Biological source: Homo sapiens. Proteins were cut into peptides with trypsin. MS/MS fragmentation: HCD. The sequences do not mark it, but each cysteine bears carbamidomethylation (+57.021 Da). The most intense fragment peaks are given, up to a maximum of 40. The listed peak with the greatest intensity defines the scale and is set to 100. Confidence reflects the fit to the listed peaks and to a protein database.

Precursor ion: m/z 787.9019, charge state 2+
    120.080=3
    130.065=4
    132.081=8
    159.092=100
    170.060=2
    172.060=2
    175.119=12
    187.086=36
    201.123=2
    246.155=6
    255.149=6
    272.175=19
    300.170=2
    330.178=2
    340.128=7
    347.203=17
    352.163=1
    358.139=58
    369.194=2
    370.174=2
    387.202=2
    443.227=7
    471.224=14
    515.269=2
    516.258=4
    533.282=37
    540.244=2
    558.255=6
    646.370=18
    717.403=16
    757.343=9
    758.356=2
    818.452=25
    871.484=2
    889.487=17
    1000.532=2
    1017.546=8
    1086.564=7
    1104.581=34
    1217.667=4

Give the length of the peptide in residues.
It has 13 residues.

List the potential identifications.
[Acetyl]-EWISQATAIWTAR 99%

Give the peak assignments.
159.09 immonium W, 172.06 b1, 175.12 y1, 201.12 internal-IS, 246.16 y2, 272.18 internal-WI-28, 300.17 internal-WI, 330.18 y3-17, 340.13 b2-18, 347.20 y3, 358.14 b2, 369.19 internal-WIS-18, 387.20 internal-WIS, 443.23 a3, 471.22 b3, 515.27 y4-18, 516.26 y4-17, 533.28 y4, 540.24 b4-18, 558.26 b4, 646.37 y5, 717.40 y6, 818.45 y7, 871.48 y8-18, 889.49 y8, 1017.55 y9, 1086.56 y10-18, 1104.58 y10, 1217.67 y11

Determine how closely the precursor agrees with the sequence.
m/z calculated: 787.9017. Resulting error: +0.2 ppm.

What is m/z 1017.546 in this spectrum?
The ion at m/z 1017.546 is y9, corresponding to the last 9 residues (QATAIWTAR), charge 1+.

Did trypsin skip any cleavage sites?
It has none.

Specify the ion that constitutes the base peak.
m/z 159.092 represents immonium W, namely the immonium ion of tryptophan.